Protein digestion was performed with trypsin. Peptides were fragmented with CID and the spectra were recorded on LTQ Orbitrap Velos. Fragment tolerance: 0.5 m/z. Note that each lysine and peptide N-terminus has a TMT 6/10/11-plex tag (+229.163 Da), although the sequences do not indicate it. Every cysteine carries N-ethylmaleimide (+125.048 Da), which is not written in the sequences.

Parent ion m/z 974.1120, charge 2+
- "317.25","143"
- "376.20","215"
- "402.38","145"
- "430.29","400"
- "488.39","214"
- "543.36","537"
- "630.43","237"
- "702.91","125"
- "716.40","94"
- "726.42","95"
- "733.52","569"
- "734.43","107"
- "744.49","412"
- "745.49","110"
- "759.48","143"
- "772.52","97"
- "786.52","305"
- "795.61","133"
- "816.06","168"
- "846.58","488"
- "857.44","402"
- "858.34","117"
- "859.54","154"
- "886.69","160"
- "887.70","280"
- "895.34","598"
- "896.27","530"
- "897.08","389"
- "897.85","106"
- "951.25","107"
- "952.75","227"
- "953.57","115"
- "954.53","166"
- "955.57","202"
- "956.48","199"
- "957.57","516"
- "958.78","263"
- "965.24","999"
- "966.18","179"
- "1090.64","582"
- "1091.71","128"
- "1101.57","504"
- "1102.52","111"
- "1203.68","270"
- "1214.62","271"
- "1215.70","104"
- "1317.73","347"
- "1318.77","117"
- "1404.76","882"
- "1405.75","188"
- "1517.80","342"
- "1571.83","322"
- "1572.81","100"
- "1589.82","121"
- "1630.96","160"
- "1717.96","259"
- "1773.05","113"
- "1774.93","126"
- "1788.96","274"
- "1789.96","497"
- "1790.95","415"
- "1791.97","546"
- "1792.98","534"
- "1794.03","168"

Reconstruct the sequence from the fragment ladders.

Precursor record: m/z 974.1120 | charge 2+ | neutral mass 1946.209 Da.

Reading from the C-terminal end, the y series starts at water plus a proton (19.018):
y1 376.20: +357.18 = K(+229.16)
y2 733.52: +357.32 = K(+229.16)
y3 846.58: +113.06 = L/I
y5 1090.64: +244.06 = a gap (could be D + E, or F + P, or L/I + M, or M(+15.99) + P, in either order)
y6 1203.68: +113.04 = L/I
y7 1317.73: +114.05 = N
y8 1404.76: +87.03 = S
y9 1517.80: +113.04 = L/I
y10 1630.96: +113.16 = L/I
Delta mass, final y ion to intact peptide (MH+): 316.26 = S with the terminal +229.16

b series, read from the N-terminus, starting from a proton (1.007):
b1 317.25: +316.24 = S with the terminal +229.16
b2 430.29: +113.04 = L/I
b3 543.36: +113.07 = L/I
b4 630.43: +87.07 = S
b5 744.49: +114.06 = N
b6 857.44: +112.95 = L/I
b8 1101.57: +244.13 = a gap (could be D + E, or F + P, or L/I + M, or M(+15.99) + P, in either order)
b9 1214.62: +113.05 = L/I
b10 1571.83: +357.21 = K(+229.16)
Subtract the last b ion from the whole peptide (MH+, less water): 357.38 = K(+229.16)

These steps get as far as SLLSNL[244.13]LKK, leaving the gaps open. Any L could be I.

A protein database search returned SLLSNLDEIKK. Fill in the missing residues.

244.13: DE, 244.070 by calculation
Whole peptide: calculated 1946.202 Da, measured 1946.209.

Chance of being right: 99%
Assigned peaks: 965.24 [parent-H2O^2+] | 1404.76 [y8] | 1090.64 [y5] | 733.52 [y2] | 543.36 [b3] | 957.57 [y4-H2O] | 1101.57 [b8] | 846.58 [y3] | 744.49 [b5] | 857.44 [b6] | 430.29 [b2] | 1317.73 [y7] | 1517.80 [y9] | 1571.83 [b10] | 786.52 [b10^2+] | 1214.62 [b9] | 1203.68 [y6] | 630.43 [b4] | 376.20 [y1] | 955.57 [b7-NH3] | 1405.75 [y8 13C] | 816.06 [y10^2+] | 954.53 [b7-H2O] | 1630.96 [y10] | 402.38 [a2] | 317.25 [b1] | 759.48 [y9^2+] | 1091.71 [y5 13C] | 702.91 [y8^2+] | 858.34 [b6 13C] | 1318.77 [y7 13C] | 1102.52 [b8 13C] | 745.49 [b5 13C] | 734.43 [y2 13C] | 1215.70 [b9 13C] | 1572.81 [b10 13C] | 726.42 [b5-H2O] | 716.40 [a5 or y2-NH3]